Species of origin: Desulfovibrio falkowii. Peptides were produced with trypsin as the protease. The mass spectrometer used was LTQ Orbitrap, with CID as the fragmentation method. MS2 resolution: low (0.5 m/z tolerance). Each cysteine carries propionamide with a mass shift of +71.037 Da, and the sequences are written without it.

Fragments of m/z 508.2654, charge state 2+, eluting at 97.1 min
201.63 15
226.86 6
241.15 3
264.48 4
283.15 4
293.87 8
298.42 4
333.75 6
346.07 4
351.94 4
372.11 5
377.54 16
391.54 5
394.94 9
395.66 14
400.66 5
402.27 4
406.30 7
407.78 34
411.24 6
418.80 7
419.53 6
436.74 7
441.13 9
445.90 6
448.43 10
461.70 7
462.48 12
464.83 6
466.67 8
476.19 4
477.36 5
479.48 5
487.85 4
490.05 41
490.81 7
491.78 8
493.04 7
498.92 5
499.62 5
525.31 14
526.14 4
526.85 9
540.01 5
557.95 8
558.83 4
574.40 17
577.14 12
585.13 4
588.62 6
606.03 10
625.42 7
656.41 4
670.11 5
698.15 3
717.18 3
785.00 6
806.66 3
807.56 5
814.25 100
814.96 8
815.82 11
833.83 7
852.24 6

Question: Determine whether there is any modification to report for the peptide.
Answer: None.

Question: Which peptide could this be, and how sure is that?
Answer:
1) SNPYIFFK: firm, 98%

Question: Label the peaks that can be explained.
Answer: 814.25 = y6 | 407.78 = y6^2 | 201.63 = b2 | 441.13 = y3 | 557.95 = b5-17 | 293.87 = y2 | 852.24 = b7-17 | 558.83 = b5-17 isotope | 717.18 = y5

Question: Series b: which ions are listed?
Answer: b2.

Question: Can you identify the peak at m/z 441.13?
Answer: It is y3 at m/z 441.13: the last 3 residues (FFK), charge 1+.

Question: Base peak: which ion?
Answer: m/z 814.25 is y6: the last 6 residues (PYIFFK), charge 1+.